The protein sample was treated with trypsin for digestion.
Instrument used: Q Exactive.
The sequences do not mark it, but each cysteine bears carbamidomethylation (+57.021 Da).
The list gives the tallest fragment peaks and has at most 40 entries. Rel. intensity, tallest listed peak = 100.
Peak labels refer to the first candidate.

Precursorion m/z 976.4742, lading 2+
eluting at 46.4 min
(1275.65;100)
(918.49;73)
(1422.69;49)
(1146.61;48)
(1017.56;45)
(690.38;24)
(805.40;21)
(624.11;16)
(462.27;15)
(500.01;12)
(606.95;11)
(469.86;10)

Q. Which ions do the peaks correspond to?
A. 462.27 y4; 690.38 y6; 805.40 y7; 918.49 y8; 1017.56 y9; 1146.61 y10; 1275.65 y11; 1422.69 y12

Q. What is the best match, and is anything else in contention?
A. ELTWM[Oxidation]EEVLDVESSLR
Confidence: 99%
Alternatives: none in contention

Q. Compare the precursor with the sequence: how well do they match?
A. A theoretical m/z of 976.4695 puts the error at +4.8 ppm.

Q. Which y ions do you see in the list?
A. y4, y6, y7, y8, y9, y10, y11 and y12.